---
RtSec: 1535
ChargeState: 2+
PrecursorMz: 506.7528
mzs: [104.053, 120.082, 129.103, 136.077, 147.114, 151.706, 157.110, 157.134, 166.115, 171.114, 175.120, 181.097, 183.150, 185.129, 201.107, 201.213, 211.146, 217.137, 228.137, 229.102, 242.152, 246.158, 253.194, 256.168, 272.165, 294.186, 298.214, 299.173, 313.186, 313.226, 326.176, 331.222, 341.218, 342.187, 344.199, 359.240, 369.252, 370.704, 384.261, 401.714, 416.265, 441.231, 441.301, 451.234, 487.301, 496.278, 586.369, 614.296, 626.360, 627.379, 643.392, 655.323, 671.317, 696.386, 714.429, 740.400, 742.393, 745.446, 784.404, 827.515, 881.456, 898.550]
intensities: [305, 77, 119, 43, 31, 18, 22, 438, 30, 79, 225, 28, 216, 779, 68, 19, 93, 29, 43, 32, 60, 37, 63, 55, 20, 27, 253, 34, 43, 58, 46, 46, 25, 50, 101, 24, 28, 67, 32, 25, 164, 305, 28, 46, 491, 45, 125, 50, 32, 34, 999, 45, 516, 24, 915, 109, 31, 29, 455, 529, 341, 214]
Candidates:
* MPLGYFER 0.99
Formula: C47H69N11O12S
Calculated mass: 1011.4848 Da
Precursor error: +6.2 ppm
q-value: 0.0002
From protein: ABC transporter (DEACI_0864, A0A8S0WEK1)
Protein's organism: Acididesulfobacillus acetoxydans
Neutral mass: 1011.491 Da
Order taken from the database: F6-E7
Fragment annotation: imm(M) (104.053); imm(F) (120.082); imm(Y) (136.077); y1-H2O (157.110); y1 (175.120); a2 (201.107); b2 (229.102); b3 (342.187); y7^2+ (441.231); y3 (451.234); y4 (614.296); y5 (671.317); y6 (784.404); y7 (881.456)
Probably co-isolated: IALAGVAGLAR (2+, m/z 506.32): b2 (185.129); y2 (246.158); b3 (298.214); y3 (359.240); b4 (369.252); y4 (416.265); y5 (487.301); y6 (586.369); y7 (643.392); y8 (714.429); y9 (827.515); y10 (898.550)

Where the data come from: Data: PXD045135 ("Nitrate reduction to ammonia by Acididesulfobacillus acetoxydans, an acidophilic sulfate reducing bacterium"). In terms of species, the sample is from Acididesulfobacillus acetoxydans. Recorded for this sample: strain: DSM 29876; material: cells; medium: anoxic basal medium with glycerol and yeast extract; time: mid-exponential phase; treatment: nitrate as electron acceptor (20 mM nitrate). Enzyme used for proteolysis: trypsin. Fragmentation: HCD; instrument: Orbitrap Exploris 480.